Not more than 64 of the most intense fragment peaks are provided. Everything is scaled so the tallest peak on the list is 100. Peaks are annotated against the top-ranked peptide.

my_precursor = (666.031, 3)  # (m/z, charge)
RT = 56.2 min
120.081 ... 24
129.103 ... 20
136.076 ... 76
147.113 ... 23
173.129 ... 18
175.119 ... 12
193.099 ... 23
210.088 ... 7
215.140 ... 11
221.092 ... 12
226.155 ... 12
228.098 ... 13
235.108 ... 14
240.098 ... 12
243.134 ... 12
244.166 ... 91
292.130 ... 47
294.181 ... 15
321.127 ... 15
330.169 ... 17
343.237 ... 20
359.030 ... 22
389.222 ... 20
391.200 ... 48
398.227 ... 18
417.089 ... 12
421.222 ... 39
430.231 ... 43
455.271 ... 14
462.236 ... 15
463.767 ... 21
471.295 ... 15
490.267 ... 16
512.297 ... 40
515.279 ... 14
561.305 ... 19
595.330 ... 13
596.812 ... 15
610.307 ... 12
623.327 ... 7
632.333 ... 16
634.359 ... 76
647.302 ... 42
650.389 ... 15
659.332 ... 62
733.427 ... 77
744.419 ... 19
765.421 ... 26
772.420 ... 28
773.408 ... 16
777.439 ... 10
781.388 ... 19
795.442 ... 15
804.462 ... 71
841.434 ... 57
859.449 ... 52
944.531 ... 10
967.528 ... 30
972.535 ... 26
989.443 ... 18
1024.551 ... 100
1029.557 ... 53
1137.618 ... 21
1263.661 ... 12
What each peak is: 129.103: y1-18, 136.076: immonium Y, 147.113: y1, 193.099: internal-GY-28, 221.092: internal-GY, 226.155: y2-18, 235.108: internal-YA, 244.166: y2, 292.130: internal-YQ, 330.169: b6(2+), 343.237: y3, 391.200: internal-VYQ, 421.222: b8-18(2+), 430.231: b8(2+), 455.271: b4, 462.236: internal-AVYQ, 471.295: y4, 490.267: internal-VYQV, 512.297: b5, 515.279: b10(2+), 595.330: b6-64, 596.812: b11(2+), 623.327: b12-18(2+), 632.333: b12(2+), 634.359: y5, 659.332: b6, 733.427: y6, 744.419: a7, 772.420: b7, 804.462: y7, 841.434: b8-18, 859.449: b8, 967.528: y8, 972.535: b9, 1024.551: y9, 1029.557: b10, 1263.661: b12
Candidate peptides: {"RIGQGM[Oxidation]LSIGYAVYQVPK": "99%"}
Mods: oxidation on M6
Chemical formula: C90H146N24O25S
Matched intensity: 74%
Cleavages seen: 14 of 17
Source protein: Calpain-8 (CAPN8, A6NHC0)
Residues the ladder does not order: R1-Q4

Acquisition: The origin of the sample is Homo sapiens. For digestion, trypsin was used. MS2 fragmentation method: HCD.